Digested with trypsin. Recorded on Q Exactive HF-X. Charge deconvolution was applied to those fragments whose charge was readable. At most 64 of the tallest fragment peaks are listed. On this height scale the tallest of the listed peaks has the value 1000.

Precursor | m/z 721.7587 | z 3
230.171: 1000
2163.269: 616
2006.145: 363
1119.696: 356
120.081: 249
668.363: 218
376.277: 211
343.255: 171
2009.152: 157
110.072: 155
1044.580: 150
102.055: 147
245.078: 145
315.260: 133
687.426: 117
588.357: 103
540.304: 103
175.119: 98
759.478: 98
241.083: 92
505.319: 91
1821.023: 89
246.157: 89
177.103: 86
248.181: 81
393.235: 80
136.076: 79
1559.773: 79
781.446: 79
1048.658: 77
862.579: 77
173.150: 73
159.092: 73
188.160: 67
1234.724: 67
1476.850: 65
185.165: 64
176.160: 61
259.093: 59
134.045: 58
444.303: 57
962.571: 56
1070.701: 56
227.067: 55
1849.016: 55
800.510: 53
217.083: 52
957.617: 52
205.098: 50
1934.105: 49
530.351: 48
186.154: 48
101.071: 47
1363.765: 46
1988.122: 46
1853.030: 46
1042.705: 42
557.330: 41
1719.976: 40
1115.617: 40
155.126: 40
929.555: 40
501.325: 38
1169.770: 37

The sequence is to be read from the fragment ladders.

Precursor m/z 721.7587, charge 3+, neutral mass 2162.254 Da.

From a start of water plus a proton (19.018), the y ions read from the C-terminal end:
y1 376.277: +357.259 = K(+229.16)
y2 505.319: +129.042 = E
y3 862.579: +357.260 = K(+229.16)
y4 1048.658: +186.079 = W
y5 1119.696: +71.038 = A
y6 1234.724: +115.028 = D
y7 1363.765: +129.041 = E
y8 1476.850: +113.085 = L/I
y(n) 1719.976: +243.126 = a gap that fits R + S (order open)
y(n) 1821.023: +101.047 = T
Delta mass, final y ion to intact peptide (MH+): 342.24 = L/I with the terminal +229.16

Starting from a proton (1.007), the b series reads from the N-terminus:
b1 343.255: +342.248 = L/I with the terminal +229.16
b2 444.303: +101.048 = T
b3 501.325: +57.022 = G
b4 588.357: +87.032 = S
b5 687.426: +99.069 = V
b6 800.510: +113.084 = L/I
b7 929.555: +129.045 = E
b8 1044.580: +115.025 = D
b9 1115.617: +71.037 = A

Peptide: (tmt)-LTGSVLEDAWK(tmt)EK(tmt) | calculated mass: 2162.256 Da. Caveat: nothing in these steps tells L from I.

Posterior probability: 99%
Peak annotations:
230.171: cleaved tag
2163.269: prec
1119.696: y5
376.277: y1
343.255: b1
1044.580: b8
102.055: Imm-E
315.260: a1
687.426: b5
588.357: b4
505.319: y2
1821.023: y12
1048.658: y4
862.579: y3
159.092: Imm-W
1234.724: y6
1476.850: y8
444.303: b2
800.510: b6
1363.765: y7
1719.976: y11
1115.617: b9
929.555: b7
501.325: b3